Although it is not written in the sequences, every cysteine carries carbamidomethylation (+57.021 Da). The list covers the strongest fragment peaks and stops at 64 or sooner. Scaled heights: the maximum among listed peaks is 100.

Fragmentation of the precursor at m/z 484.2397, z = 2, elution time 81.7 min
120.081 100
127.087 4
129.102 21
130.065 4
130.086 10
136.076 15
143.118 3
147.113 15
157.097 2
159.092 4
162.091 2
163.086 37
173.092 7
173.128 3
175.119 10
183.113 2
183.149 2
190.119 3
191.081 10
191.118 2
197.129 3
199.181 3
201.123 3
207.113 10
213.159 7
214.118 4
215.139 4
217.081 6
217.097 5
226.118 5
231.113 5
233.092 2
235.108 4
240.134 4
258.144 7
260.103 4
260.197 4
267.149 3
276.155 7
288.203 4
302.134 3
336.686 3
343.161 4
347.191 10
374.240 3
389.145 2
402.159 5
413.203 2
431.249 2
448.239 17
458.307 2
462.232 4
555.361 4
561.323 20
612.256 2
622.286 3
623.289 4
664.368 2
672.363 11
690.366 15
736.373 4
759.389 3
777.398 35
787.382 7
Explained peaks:
147.113 y1 +K
276.155 y2 +E
347.191 y3 +A
448.239 y4 +T
561.323 y5 +L
690.366 y6 +E
777.398 y7 +S
191.081 b1 +[+43.0058]-F
129.102 y1-18
130.086 y1-17
258.144 y2-18
759.389 y7-18
260.103 b2-18
389.145 b3-18
163.086 a1
173.092 TA internal
197.129 LT-18 internal
215.139 LT internal
217.081 SE internal
302.134 TAE internal
120.081 immonium F
Assignment: [+43.0058]-FSELTAEK
Reliability: fairly high
Lower-ranked matches: none close
Modified residues: carbamylation on the N-terminus | Elemental formula: C42H66N10O16 | Error: -1.0 ppm | Intensity explained: 65% | Source protein: T-complex protein 1 subunit epsilon (CCT5, P48643) | Protein's organism: Homo sapiens | Neutral mass: 966.465 Da | Order not fixed by the main ion series: none

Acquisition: Species sampled: Homo sapiens. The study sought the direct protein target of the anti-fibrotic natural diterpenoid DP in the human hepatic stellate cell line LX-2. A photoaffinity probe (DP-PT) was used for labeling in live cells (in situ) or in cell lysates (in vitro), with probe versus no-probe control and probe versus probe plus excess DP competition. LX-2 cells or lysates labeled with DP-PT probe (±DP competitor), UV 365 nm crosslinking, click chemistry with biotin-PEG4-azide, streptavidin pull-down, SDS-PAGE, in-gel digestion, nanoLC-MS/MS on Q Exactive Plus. Proteins were proteolysed with trypsin. Ions fragmented via HCD.